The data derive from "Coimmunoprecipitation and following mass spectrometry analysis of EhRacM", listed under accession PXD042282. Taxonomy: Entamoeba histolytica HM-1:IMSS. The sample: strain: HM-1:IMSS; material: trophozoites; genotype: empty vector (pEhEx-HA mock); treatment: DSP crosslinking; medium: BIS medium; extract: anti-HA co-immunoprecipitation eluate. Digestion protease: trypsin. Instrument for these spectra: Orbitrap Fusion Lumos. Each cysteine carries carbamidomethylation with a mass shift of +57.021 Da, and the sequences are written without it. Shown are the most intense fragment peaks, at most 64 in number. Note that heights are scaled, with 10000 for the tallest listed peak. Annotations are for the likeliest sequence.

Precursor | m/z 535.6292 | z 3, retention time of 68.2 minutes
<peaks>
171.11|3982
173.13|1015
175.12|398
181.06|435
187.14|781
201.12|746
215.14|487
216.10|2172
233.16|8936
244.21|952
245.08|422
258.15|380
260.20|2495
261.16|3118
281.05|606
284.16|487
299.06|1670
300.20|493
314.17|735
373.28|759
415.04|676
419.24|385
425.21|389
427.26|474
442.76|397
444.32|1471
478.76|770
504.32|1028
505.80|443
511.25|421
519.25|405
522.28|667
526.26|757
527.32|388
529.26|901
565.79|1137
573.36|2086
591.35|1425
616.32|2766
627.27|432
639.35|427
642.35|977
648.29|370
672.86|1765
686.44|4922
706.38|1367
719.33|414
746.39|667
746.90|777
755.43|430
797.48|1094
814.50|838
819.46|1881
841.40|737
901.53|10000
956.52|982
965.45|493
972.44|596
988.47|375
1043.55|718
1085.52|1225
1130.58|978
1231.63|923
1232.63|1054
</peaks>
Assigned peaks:
  260.20 y2+
  504.32 y4+
  591.35 y5+
  706.38 y6+
  819.46 y7+
  956.52 y8+
  478.76 y8++
  1043.55 y9+
  522.28 y9++
  1130.58 y10+
  565.79 y10++
  1231.63 y11+
  616.32 y11++
  672.86 y12++
  746.39 y13++
  261.16 b2+
  233.16 a2+
  746.90 y13++ isotope
Peptide candidates: {"IFITSSHLDSPFLK": 0.99}
Formula: C76H117N17O21
Precursor error: +3.0 ppm
Share of listed intensity explained: 39%
Source protein: aspartyl aminopeptidase (EHI_106690, C4MBI8)
Protein's organism: Entamoeba histolytica
Order taken from the database: P11-F12, L13-K14
Looks chimeric with: AVSQLEALLK (2+), giving b2+ 171.11, b3+ 258.15, y3+ 373.28, y4+ 444.32, y5+ 573.36, y6+ 686.44, y7+ 814.50, y8+ 901.53